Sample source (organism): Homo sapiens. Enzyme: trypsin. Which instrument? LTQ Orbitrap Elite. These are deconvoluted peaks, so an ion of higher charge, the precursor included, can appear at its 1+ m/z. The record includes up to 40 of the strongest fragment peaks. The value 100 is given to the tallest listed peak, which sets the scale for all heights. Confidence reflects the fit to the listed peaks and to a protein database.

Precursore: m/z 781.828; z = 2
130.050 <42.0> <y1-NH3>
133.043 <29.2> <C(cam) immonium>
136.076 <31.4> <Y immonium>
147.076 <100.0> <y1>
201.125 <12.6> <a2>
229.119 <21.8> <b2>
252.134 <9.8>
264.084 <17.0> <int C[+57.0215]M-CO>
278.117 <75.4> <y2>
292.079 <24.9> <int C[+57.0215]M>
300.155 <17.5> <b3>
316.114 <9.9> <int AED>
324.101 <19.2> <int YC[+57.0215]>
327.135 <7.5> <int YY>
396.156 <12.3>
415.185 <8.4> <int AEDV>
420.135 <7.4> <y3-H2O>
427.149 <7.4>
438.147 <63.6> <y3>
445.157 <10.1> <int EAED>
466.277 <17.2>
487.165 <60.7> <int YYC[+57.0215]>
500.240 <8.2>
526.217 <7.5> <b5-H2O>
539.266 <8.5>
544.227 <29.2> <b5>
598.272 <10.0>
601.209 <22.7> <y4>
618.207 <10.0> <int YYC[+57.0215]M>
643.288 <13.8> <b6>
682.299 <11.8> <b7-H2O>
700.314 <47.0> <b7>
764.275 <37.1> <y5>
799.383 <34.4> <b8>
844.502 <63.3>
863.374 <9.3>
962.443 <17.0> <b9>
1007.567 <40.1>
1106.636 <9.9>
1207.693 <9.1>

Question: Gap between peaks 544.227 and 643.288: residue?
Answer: The spacing of 99.061 matches valine (V), whose residue mass is 99.068.

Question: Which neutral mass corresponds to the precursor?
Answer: Result 1561.641 Da; calc: (m/z − 1.00728) × 2.

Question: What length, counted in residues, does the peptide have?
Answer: The peptide has 13 residues.

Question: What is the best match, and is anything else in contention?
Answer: VEAEDVGVYYC[+57.0215]MQ
Confidence: 99%

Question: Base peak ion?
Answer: m/z 147.076: y1, the last residue (Q), charge 1+.

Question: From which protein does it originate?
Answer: Immunoglobulin kappa variable 2D-28 (IGKV2D-28, P01615), residues 103 to 115 (not unique: other genes encoding it, 6).

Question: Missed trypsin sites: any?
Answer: None present.